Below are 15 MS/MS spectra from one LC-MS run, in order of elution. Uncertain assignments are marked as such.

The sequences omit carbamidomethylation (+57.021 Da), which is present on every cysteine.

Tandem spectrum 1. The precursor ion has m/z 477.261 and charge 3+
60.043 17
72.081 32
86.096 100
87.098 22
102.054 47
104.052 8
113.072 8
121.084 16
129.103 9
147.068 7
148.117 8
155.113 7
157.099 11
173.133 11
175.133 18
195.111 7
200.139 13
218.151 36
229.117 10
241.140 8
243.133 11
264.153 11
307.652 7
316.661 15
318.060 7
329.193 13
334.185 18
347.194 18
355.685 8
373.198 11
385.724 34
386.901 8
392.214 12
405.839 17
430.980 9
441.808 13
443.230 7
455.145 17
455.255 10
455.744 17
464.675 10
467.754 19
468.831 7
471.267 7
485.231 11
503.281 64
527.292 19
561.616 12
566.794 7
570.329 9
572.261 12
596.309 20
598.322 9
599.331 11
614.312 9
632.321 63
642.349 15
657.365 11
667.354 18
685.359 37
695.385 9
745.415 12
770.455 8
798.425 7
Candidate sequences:
  IREGAASIEGVEAK	0.99
Precursor neutral mass: 1428.761 Da
Stretches of unproven order: I1-A5, G10-V11, A13-K14
Ion assignments:
* 86.096 = imm(L/I)
* 503.281 = y5
* 632.321 = y6
* 102.054 = imm(E)
* 685.359 = b7
* 218.151 = y2
* 72.081 = imm(V)
* 527.292 = b5
* 347.194 = y3
* 334.185 = b7-H2O(2+)
* 667.354 = b7-H2O
* 60.043 = imm(S)
* 316.661 = y6(2+)
* 200.139 = y2-H2O
* 745.415 = y7
* 243.133 = internal IE
* 264.153 = b5(2+)
* 657.365 = a7
* 229.117 = internal VE
* 614.312 = y6-H2O
* 129.103 = y1-H2O
* 598.322 = b6
* 443.230 = y9-H2O(2+)

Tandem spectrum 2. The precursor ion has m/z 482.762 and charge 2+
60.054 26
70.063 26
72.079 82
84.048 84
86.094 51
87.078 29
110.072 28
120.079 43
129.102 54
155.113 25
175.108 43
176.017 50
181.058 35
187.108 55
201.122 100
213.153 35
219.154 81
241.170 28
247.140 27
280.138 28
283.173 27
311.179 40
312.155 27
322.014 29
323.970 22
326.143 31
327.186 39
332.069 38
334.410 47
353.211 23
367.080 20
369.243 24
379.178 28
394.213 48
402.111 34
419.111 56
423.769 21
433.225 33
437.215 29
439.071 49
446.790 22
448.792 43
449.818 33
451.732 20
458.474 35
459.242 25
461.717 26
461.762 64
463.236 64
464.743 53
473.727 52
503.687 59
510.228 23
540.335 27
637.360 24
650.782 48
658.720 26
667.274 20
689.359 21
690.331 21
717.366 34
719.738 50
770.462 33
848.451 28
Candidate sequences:
  [-17.0265]-QSLNAAHIK	0.35
Precursor neutral mass: 963.509 Da
Ion assignments:
* 129.102 = y1-H2O
* 86.094 = imm(L/I)
* 327.186 = y6(2+)
* 181.058 = b2-H2O
* 110.072 = imm(H)
* 312.155 = b3

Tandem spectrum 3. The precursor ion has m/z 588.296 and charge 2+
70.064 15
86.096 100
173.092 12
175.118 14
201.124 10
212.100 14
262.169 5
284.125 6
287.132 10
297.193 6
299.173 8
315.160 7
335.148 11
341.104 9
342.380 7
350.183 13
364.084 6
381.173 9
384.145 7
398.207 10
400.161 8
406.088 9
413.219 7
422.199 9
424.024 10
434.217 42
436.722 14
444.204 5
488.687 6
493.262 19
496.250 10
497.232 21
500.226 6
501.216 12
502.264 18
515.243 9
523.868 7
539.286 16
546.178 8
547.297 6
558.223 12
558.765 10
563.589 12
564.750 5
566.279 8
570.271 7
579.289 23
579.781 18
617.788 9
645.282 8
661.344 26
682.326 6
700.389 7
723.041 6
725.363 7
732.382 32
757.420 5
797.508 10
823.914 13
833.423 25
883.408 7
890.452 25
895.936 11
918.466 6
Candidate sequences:
  GDIGTANIVCR	0.99
Precursor neutral mass: 1174.577 Da
Stretches of unproven order: G1-D2
Ion assignments:
* 86.096 = imm(L/I)
* 434.217 = y3
* 732.382 = y6
* 661.344 = y5
* 833.423 = y7
* 890.452 = y8
* 579.289 = prec-H2O(2+)
* 497.232 = b6-H2O
* 493.262 = y9-H2O(2+)
* 579.781 = prec-NH3(2+)
* 502.264 = y9(2+)
* 175.118 = y1
* 436.722 = y8-H2O(2+)
* 173.092 = internal TA
* 335.148 = y2
* 287.132 = internal TAN
* 515.243 = b6
* 547.297 = y4
* 444.204 = b5

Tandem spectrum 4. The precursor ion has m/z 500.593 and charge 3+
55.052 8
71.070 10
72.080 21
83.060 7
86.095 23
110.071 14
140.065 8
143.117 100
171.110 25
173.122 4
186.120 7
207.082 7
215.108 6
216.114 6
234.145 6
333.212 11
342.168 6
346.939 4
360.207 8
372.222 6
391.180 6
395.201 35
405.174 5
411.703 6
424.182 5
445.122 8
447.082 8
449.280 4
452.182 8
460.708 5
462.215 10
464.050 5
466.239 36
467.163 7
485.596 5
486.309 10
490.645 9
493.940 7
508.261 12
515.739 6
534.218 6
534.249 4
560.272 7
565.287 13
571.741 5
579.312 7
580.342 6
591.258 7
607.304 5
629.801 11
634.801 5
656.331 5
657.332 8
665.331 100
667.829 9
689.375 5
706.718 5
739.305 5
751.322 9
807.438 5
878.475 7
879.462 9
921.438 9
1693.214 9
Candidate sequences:
  AVAENHADLIAYGR	0.99
Precursor neutral mass: 1498.757 Da
Stretches of unproven order: A1-V2, D8-L9, Y12-R14
Ion assignments:
* 143.117 = a2
* 665.331 = y12(2+)
* 466.239 = y4
* 395.201 = y3
* 171.110 = b2
* 86.095 = imm(L/I)
* 72.080 = imm(V)
* 110.071 = imm(H)
* 565.287 = y10(2+)
* 508.261 = y9(2+)
* 629.801 = y11(2+)
* 921.438 = b9
* 878.475 = y8
* 579.312 = y5
* 807.438 = y7
* 656.331 = y12-H2O(2+)

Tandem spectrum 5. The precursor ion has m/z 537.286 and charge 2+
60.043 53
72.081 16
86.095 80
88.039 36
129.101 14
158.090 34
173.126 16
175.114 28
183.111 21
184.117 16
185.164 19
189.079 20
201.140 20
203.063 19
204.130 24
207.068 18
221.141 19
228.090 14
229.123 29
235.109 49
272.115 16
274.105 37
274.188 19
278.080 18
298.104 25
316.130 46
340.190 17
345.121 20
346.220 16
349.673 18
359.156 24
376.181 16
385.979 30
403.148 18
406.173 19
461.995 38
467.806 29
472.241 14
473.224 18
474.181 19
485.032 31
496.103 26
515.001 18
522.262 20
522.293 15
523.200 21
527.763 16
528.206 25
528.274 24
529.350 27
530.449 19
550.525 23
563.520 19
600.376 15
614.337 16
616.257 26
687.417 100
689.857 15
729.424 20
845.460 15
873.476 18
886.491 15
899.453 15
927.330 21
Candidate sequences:
  [+42.0106]-ASDASAALAVR	0.99
Precursor neutral mass: 1072.557 Da
Stretches of unproven order: A1-S2, D3-A4, L8-A9
Ion assignments:
* 687.417 = y7
* 86.095 = imm(L/I)
* 60.043 = imm(S)
* 274.105 = internal SDA
* 88.039 = imm(D)
* 158.090 = y1-NH3
* 529.350 = y5
* 616.257 = b7
* 298.104 = b3-H2O
* 528.274 = prec-H2O(2+)
* 474.181 = b5
* 274.188 = y2
* 873.476 = y9
* 72.081 = imm(V)
* 899.453 = b10
* 600.376 = y6
* 472.241 = y10-NH3(2+)

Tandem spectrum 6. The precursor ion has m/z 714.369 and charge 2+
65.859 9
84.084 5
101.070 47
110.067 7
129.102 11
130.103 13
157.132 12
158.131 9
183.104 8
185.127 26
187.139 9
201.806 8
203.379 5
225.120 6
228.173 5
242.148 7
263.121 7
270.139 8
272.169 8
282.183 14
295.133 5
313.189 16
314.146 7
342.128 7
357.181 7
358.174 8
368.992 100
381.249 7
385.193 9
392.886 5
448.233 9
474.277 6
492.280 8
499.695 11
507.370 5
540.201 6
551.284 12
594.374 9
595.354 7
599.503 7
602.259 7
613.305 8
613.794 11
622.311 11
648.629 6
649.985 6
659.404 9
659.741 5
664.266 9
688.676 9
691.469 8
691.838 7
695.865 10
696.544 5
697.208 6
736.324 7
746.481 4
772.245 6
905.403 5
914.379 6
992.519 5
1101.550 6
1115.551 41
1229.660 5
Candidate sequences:
  ALQPLAVAEGSEDK	0.90
Precursor neutral mass: 1426.723 Da
Stretches of unproven order: A1-L2, P4-L5, A6-A8, E9-K14
Ion assignments:
* 101.070 = imm(Q)
* 1115.551 = y11
* 185.127 = b2
* 313.189 = b3
* 157.132 = a2
* 613.794 = y12-NH3(2+)
* 622.311 = y12(2+)
* 129.102 = y1-H2O
* 664.266 = y6
* 613.305 = y12-H2O(2+)
* 242.148 = internal AVA
* 381.249 = internal PLAV
* 905.403 = y9

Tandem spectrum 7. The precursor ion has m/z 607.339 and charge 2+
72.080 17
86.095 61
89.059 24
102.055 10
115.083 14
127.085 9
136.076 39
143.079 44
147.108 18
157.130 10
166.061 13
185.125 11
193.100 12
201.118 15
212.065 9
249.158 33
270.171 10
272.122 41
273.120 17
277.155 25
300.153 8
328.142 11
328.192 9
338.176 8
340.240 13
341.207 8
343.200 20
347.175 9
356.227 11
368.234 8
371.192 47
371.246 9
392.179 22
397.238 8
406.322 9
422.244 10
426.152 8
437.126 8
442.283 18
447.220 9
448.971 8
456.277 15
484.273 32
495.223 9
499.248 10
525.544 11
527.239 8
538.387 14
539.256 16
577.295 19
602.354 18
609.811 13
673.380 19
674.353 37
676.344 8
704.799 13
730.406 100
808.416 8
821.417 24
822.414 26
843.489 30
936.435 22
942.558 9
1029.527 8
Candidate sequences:
  AAEVIGADGGLLK	0.90
Precursor neutral mass: 1212.663 Da
Stretches of unproven order: D8-K13
Ion assignments:
* 730.406 = y8
* 86.095 = imm(L/I)
* 371.192 = b4
* 143.079 = b2
* 272.122 = b3
* 484.273 = b5
* 843.489 = y9
* 673.380 = y7
* 602.354 = y6
* 72.080 = imm(V)
* 456.277 = a5
* 422.244 = y9(2+)
* 102.055 = imm(E)
* 942.558 = y10
* 328.192 = y7-H2O(2+)
* 300.153 = internal AEV

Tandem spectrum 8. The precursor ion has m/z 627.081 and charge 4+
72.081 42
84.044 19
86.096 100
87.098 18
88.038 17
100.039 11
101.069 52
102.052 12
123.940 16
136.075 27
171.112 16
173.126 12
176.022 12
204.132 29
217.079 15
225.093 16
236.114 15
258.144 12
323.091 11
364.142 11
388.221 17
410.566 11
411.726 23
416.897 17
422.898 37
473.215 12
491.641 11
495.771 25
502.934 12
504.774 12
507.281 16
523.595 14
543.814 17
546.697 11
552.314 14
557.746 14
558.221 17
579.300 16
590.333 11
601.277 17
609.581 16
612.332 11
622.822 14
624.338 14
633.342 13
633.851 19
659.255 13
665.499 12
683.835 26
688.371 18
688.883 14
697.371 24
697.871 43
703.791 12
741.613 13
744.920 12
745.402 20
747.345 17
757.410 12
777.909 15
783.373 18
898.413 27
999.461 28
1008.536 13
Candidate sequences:
  KPAHSSLTVSLGSQLTDDTYSLGK	0.90
Precursor neutral mass: 2504.295 Da
Stretches of unproven order: K1-T8, V9-S10, L11-S13, D18-L22, G23-K24
Ion assignments:
* 86.096 = imm(L/I)
* 101.069 = imm(Q)
* 72.081 = imm(V)
* 204.132 = y2
* 999.461 = y9
* 136.075 = imm(Y)
* 898.413 = y8
* 683.835 = y13-H2O(2+)
* 495.771 = b10-H2O(2+)
* 697.371 = b14(2+)
* 411.726 = b8(2+)
* 745.402 = b15-NH3(2+)
* 84.044 = imm(Q-NH3)
* 688.371 = b14-H2O(2+)
* 87.098 = imm(L/I)+i
* 783.373 = y7
* 88.038 = imm(D)
* 171.112 = internal LG
* 217.079 = internal TD
* 622.822 = prec-NH3(4+)
* 624.338 = b13-H2O(2+)
* 552.314 = b11-H2O(2+)
* 633.342 = b13(2+)
* 1008.536 = b10
* 258.144 = internal SLG
* 504.774 = b10(2+)
* 744.920 = b15-H2O(2+)
* 502.934 = b15(3+)

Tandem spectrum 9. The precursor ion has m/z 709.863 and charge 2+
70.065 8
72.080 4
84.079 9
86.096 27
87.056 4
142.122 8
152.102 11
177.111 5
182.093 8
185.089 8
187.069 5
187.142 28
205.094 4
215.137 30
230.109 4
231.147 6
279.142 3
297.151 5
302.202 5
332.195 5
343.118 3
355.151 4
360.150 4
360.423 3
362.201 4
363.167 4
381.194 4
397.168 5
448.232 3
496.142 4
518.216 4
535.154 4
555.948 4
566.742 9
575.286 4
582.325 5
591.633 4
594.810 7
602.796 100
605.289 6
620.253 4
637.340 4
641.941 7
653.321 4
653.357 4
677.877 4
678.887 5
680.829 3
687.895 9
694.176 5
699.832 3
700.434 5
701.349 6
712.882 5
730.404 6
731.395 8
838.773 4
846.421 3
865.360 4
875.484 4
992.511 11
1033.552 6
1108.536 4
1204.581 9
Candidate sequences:
  LTPDFDALDVANK	0.90
Precursor neutral mass: 1417.711 Da
Stretches of unproven order: P3-D4, F5-D6, A7-V10, A11-K13
Ion assignments:
* 602.796 = y11(2+)
* 215.137 = b2
* 187.142 = a2
* 86.096 = imm(L/I)
* 992.511 = y9
* 1204.581 = y11
* 70.065 = imm(P)
* 730.404 = y7
* 701.349 = prec-NH3(2+)
* 332.195 = y3
* 87.056 = imm(N)
* 653.321 = y12(2+)
* 72.080 = imm(V)

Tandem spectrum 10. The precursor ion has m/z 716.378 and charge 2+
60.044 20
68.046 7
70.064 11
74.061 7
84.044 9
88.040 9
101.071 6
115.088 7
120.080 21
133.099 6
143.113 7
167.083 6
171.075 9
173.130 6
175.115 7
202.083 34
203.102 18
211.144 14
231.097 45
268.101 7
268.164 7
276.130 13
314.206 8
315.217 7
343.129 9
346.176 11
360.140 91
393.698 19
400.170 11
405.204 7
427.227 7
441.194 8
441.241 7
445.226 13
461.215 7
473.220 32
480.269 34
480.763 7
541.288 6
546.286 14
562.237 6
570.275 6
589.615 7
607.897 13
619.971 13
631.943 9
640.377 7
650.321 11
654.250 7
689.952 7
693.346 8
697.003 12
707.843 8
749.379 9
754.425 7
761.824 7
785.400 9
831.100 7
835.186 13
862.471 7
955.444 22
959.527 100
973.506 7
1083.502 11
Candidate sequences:
  TEEIPLVVNDFR	0.99
Precursor neutral mass: 1430.741 Da
Stretches of unproven order: T1-E2, V8-R12
Ion assignments:
* 959.527 = y8
* 360.140 = b3
* 231.097 = b2
* 480.269 = y8(2+)
* 473.220 = b4
* 120.080 = imm(F)
* 203.102 = a2
* 211.144 = internal IP
* 445.226 = a4
* 70.064 = imm(P)
* 650.321 = y5
* 749.379 = y6
* 84.044 = imm(E-H2O)
* 88.040 = imm(D)
* 74.061 = a1
* 862.471 = y7
* 570.275 = b5

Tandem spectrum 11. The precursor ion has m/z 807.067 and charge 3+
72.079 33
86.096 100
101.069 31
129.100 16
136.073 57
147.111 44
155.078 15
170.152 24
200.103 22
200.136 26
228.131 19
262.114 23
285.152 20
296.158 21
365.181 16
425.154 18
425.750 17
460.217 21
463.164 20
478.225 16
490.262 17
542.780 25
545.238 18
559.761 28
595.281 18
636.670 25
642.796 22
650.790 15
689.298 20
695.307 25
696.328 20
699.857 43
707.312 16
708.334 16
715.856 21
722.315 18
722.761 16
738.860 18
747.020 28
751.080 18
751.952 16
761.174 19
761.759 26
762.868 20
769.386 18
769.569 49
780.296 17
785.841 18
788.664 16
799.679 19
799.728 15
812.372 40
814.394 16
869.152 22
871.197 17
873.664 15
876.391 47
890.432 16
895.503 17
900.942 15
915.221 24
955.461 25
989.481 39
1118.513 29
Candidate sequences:
  NLGNTGGVNQYAQLIDDAEGLEK	0.90
Precursor neutral mass: 2418.179 Da
Stretches of unproven order: N1-L2, N4-Q10, A12-L14, D16-E22
Ion assignments:
* 86.096 = imm(L/I)
* 136.073 = imm(Y)
* 876.391 = y8
* 147.111 = y1
* 989.481 = y9
* 72.079 = imm(V)
* 101.069 = imm(Q)
* 1118.513 = b11
* 200.136 = a2
* 955.461 = b10
* 542.780 = y10-H2O(2+)
* 696.328 = b8-NH3
* 285.152 = b3
* 228.131 = b2
* 129.100 = y1-H2O

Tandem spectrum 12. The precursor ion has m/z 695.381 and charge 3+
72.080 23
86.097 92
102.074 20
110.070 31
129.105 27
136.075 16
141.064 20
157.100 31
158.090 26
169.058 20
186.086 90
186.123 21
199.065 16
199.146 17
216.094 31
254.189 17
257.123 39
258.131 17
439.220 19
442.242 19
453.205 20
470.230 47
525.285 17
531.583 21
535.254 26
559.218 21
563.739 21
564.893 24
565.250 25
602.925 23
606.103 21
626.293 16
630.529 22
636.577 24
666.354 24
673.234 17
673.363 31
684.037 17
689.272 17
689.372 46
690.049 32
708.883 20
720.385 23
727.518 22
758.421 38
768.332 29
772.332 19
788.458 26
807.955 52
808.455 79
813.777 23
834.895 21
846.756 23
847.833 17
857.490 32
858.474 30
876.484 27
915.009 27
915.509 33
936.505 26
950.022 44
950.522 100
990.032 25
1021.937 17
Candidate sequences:
  ANANVVVASVEDKLEIVASR	0.90
Precursor neutral mass: 2083.121 Da
Stretches of unproven order: A1-N2, S9-V17, A18-R20
Ion assignments:
* 86.097 = imm(L/I)
* 186.086 = b2
* 808.455 = y15(2+)+i
* 807.955 = y15(2+)
* 470.230 = b5
* 689.372 = prec-H2O(3+)
* 950.022 = y18(2+)
* 257.123 = b3
* 758.421 = y14(2+)
* 857.490 = y16(2+)
* 673.363 = y12(2+)
* 876.484 = b17(2+)
* 158.090 = a2
* 72.080 = imm(V)
* 453.205 = b5-NH3
* 708.883 = y13(2+)
* 169.058 = b2-NH3
* 442.242 = a5

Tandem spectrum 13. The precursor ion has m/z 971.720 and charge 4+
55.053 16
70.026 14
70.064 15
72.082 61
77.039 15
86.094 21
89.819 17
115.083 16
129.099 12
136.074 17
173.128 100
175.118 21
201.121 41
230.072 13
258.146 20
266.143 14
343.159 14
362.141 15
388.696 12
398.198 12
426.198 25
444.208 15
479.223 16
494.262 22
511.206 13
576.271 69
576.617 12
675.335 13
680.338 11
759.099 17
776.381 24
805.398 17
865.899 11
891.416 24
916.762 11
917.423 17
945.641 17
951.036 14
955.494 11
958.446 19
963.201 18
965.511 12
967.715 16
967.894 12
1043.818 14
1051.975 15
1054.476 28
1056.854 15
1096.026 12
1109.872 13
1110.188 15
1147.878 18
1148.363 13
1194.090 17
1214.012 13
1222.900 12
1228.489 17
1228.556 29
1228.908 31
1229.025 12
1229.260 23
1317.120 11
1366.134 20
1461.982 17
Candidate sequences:
  SLGADLSIDYTKENFEELSEKFDVVYDTVGQSER	0.90
Precursor neutral mass: 3882.851 Da
Stretches of unproven order: S1-L2, A4-D5, S7-T11, K12-V24, G30-E33
Ion assignments:
* 173.128 = a2
* 576.271 = y5
* 72.082 = imm(V)
* 201.121 = b2
* 1228.556 = y32(3+)
* 1054.476 = y9
* 426.198 = b5-H2O
* 891.416 = y8
* 776.381 = y7
* 175.118 = y1
* 86.094 = imm(L/I)
* 258.146 = b3
* 1366.134 = b24(2+)
* 136.074 = imm(Y)
* 444.208 = b5
* 675.335 = y6
* 1109.872 = y28(3+)
* 388.696 = y7(2+)
* 916.762 = y23(3+)

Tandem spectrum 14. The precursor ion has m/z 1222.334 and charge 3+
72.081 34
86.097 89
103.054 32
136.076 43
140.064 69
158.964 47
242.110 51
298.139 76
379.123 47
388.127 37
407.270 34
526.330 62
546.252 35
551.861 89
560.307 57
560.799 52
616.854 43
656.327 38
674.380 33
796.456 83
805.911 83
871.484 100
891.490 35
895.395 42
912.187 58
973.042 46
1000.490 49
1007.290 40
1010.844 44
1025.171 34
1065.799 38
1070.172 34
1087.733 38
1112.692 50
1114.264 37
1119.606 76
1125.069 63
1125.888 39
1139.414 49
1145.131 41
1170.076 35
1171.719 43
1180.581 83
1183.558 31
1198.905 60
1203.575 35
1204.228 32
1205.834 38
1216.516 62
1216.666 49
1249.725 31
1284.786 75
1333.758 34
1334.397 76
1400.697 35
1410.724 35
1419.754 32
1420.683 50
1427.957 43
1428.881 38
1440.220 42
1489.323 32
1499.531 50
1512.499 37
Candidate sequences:
  IVLAAYGVEHEELVSIAEPLLADLPAVPRPEEPK	0.60
Precursor neutral mass: 3663.980 Da
Ion assignments:
* 871.484 = y16(2+)
* 86.097 = imm(L/I)
* 805.911 = b15(2+)
* 298.139 = internal AEP
* 1119.606 = y10
* 560.307 = y10(2+)
* 1216.666 = prec-NH3(3+)
* 136.076 = imm(Y)
* 616.854 = y11(2+)
* 656.327 = b12(2+)
* 72.081 = imm(V)
* 674.380 = y12(2+)
* 1489.323 = y27(2+)

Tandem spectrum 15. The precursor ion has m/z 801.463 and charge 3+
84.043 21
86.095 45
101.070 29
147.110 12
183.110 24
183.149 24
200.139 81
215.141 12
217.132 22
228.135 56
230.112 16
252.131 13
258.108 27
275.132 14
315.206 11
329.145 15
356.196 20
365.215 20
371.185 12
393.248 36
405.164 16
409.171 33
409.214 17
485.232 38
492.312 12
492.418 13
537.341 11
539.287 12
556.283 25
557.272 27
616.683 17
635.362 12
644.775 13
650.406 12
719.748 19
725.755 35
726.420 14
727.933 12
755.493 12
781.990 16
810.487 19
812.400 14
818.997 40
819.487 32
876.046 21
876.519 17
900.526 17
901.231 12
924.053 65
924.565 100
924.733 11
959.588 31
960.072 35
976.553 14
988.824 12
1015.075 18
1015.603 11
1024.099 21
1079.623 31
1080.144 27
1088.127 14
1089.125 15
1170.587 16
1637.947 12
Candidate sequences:
  NIQEAPLPLNVILSISHAVFVK	0.90
Precursor neutral mass: 2401.367 Da
Stretches of unproven order: N1-I2, P6-L7, P8-L9, N10-S14, I15-A18, F20-V21
Ion assignments:
* 200.139 = a2
* 924.053 = y17(2+)
* 228.135 = b2
* 86.095 = imm(L/I)
* 818.997 = y15(2+)
* 485.232 = b4
* 393.248 = y3
* 725.755 = y20(3+)
* 1079.623 = y20-NH3(2+)
* 959.588 = y18(2+)
* 101.070 = imm(Q)
* 556.283 = b5
* 1024.099 = y19(2+)
* 84.043 = imm(E-H2O)
* 356.196 = b3
* 810.487 = y15-NH3(2+)
* 900.526 = y8
* 329.145 = internal QEA
* 1088.127 = y20(2+)
* 976.553 = b9
* 147.110 = y1
* 492.312 = y4
* 1015.603 = y19-NH3(2+)
* 537.341 = internal PLNVI

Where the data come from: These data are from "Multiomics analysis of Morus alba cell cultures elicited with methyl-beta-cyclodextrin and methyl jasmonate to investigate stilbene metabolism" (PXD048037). Sample source (organism): Morus alba. Sample conditions: material: suspension culture cells; extract: total protein, phenol extraction, tryptic digest. Protease used: trypsin. Fragmentation by CID; spectra measured on 6550 iFunnel Q-TOF LC/MS.